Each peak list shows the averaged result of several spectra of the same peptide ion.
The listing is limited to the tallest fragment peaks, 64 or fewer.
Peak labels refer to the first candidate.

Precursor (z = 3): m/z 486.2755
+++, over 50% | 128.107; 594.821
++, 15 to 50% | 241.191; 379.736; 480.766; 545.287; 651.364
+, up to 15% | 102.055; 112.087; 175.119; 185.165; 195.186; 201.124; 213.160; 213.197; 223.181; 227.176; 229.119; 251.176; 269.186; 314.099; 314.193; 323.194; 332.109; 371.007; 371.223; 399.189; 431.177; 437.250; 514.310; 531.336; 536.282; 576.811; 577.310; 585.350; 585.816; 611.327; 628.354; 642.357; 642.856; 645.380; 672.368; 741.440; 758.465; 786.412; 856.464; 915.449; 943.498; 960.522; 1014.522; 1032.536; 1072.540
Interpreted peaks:
| m/z | ion |
|---|---|
| 102.055 | imm E |
| 112.087 | imm R-NH3 |
| 128.107 | a1 |
| 175.119 | y1 |
| 185.165 | int(LV-CO) |
| 201.124 | int(SI) |
| 213.160 | int(LV) |
| 229.119 | int(VE) |
| 241.191 | a2 |
| 251.176 | b2-H2O |
| 269.186 | b2 |
| 314.099 | int(ESD-H2O) |
| 314.193 | y2-NH3 |
| 323.194 | y5++ |
| 332.109 | int(ESD) |
| 371.223 | y6-NH3++ |
| 379.736 | y6++ |
| 431.177 | int(VESD) |
| 437.250 | y7++ |
| 480.766 | y8++ |
| 514.310 | y4-NH3 |
| 531.336 | y4 |
| 536.282 | y9-H2O++ |
| 545.287 | y9++ |
| 585.816 | y10-H2O++ |
| 594.821 | y10++ |
| 628.354 | y5-NH3 |
| 642.357 | y11-H2O++ |
| 642.856 | y11-NH3++ |
| 645.380 | y5 |
| 651.364 | y11++ |
| 741.440 | y6-NH3 |
| 758.465 | y6 |
| 856.464 | y7-NH3 |
| 943.498 | y8-NH3 |
| 960.522 | y8 |
| 1072.540 | y9-NH3 |
Peptide candidates:
- [Acetyl]-LLVESDINSIRR, 99%
Modifications: acetylation on the N-terminus; Monoisotopic mass: 1455.8045 Da; Matched intensity: 93%; Cleavages seen: 9 of 11; Protein: Keratin, type I cuticular Ha4 (KRT34, O76011); Taxon: Homo sapiens; Order not shown by the fragments: S9-R11

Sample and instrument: The sample derives from Homo sapiens. Fragmentation mode: HCD.